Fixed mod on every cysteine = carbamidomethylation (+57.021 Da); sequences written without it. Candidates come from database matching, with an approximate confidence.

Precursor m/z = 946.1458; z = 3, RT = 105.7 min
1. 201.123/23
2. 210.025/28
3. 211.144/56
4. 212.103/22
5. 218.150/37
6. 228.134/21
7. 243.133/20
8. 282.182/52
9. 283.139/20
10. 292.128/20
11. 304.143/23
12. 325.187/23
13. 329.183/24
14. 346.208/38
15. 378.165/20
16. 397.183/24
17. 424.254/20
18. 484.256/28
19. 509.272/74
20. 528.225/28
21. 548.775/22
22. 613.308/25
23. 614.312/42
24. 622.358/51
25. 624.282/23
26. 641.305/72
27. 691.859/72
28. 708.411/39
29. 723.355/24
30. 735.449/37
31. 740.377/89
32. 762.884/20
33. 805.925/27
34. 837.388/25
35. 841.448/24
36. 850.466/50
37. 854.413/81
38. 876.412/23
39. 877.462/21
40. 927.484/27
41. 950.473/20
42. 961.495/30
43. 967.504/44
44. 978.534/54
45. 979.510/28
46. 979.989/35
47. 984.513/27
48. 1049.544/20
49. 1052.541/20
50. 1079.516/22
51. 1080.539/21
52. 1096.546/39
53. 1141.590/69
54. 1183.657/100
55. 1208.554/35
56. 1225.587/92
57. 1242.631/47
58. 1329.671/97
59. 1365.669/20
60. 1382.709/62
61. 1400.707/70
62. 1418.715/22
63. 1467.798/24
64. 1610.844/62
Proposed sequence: NPNAMLVNLEEPLASTYQDILYQAK via the M+1 peak, probability 90%
Molecular formula: C126H199N31O41S | Calculated mass: 2834.4160 Da | Explained intensity: 66% | Protein: Ras GTPase-activating-like protein IQGAP1 (IQGAP1, P46940) | Protein positions: 242-266 | Neutral mass: 2835.416 Da (M+1 peak) | Residues the ladder does not order: N1-P2, N3-A4, P12-L13, D19-I20, A24-K25
Assignments: 1329.67 (y11); 1225.59 (b11); 740.38 (b7); 854.41 (b8); 509.27 (y4); 641.31 (b6); 1400.71 (y12); 1141.59 (y9); 1610.84 (y14); 211.14 (internal PL); 978.53 (y8); 282.18 (internal PLA); 622.36 (y5); 850.47 (y7); 1242.63 (y10); 967.50 (b9); 1096.55 (b10); 346.21 (y3); 218.15 (y2); 1208.55 (b11-NH3); 961.50 (y8-NH3); 528.23 (b5); 805.93 (y14++); 613.31 (y10-NH3++); 837.39 (b8-NH3); 329.18 (y3-NH3); 723.36 (b7-NH3); 397.18 (b4); 201.12 (y2-NH3); 624.28 (b6-NH3); 1079.52 (b10-NH3); 212.10 (b2); 228.13 (internal NL); 243.13 (internal LE); 283.14 (internal PNA); 292.13 (internal YQ); 950.47 (b9-NH3)

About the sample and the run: organism=Homo sapiens. Recorded for this sample: material: lung tissue; clinical group: adjacent non-malignant lung tissue; method: nanoLC-MS/MS, Q Exactive Plus, data-dependent, label-free. Protease used: trypsin. Note that fragmentation was by HCD.